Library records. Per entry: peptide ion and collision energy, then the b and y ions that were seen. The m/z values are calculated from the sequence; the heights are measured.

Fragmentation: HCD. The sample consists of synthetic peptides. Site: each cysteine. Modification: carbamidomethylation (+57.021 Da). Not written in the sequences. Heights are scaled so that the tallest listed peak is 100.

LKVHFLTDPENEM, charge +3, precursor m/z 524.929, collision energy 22
150.058/63 <y(1)>
239.660/1 <b(4) 2+>
242.186/2 <b(2)>
279.101/7 <y(2)>
313.195/1 <b(5) 2+>
341.255/1 <b(3)>
369.737/3 <b(6) 2+>
393.144/4 <y(3)>
420.261/2 <b(7) 2+>
477.774/19 <b(8) 2+>
526.300/11 <b(9) 2+>
590.822/45 <b(10) 2+>
619.239/1 <y(5)>
625.382/2 <b(5)>
647.843/62 <b(11) 2+>
712.364/100 <b(12) 2+>
738.466/2 <b(6)>
839.514/2 <b(7)>
954.541/9 <b(8)>
1051.594/1 <b(9)>
1180.636/2 <b(10)>

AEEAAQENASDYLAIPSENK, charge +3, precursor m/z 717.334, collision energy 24
147.113/7 <y(1)>
201.087/16 <b(2)>
261.156/4 <y(2)>
287.645/6 <y(5) 2+>
330.130/7 <b(3)>
344.187/11 <y(6) 2+>
401.167/7 <b(4)>
472.204/8 <b(5)>
574.283/100 <y(5)>
575.293/15 <y(10) 2+>
600.262/10 <b(6)>
687.367/38 <y(6)>
729.305/6 <b(7)>
758.404/53 <y(7)>
839.900/5 <y(15) 2+>
871.488/9 <y(8)>
914.385/6 <b(9)>
1116.444/34 <b(11)>
1236.611/5 <y(11)>
1279.507/28 <b(12)>
1392.591/5 <b(13)>
1463.629/15 <b(14)>

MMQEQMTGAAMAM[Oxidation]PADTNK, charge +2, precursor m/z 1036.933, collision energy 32
263.088/9 <b(2)>
362.203/18 <y(3)>
391.147/17 <b(3)>
477.230/11 <y(4)>
520.189/10 <b(4)>
645.320/100 <y(6)>
648.248/11 <b(5)>
792.356/8 <y(7)>
863.393/6 <y(8)>
1065.470/8 <y(10)>
1193.529/12 <y(12)>
1294.577/11 <y(13)>
1425.617/12 <y(14)>

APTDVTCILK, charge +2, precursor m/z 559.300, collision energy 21
147.113/12 <y(1)>
169.097/28 <b(2)>
260.197/7 <y(2)>
270.145/11 <b(3)>
475.255/24 <y(8) 2+>
484.240/10 <b(5)>
523.781/100 <y(9) 2+>
533.312/5 <y(4)>
634.359/18 <y(5)>
733.428/16 <y(6)>
848.455/20 <y(7)>
949.502/52 <y(8)>
971.487/9 <b(9)>

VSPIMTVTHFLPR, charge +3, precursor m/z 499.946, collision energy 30
175.119/11 <y(1)>
187.108/19 <b(2)>
272.172/11 <y(2)>
335.195/14 <y(5) 2+>
385.256/11 <y(3)>
385.719/8 <y(6) 2+>
435.253/8 <y(7) 2+>
485.777/23 <y(8) 2+>
532.324/25 <y(4)>
551.297/100 <y(9) 2+>
557.292/3 <b(10) 2+>
607.839/43 <y(10) 2+>
629.333/2 <b(6)>
656.366/31 <y(11) 2+>
669.383/20 <y(5)>
699.882/3 <y(12) 2+>
770.431/31 <y(6)>
869.499/13 <y(7)>
970.547/23 <y(8)>
1101.587/25 <y(9)>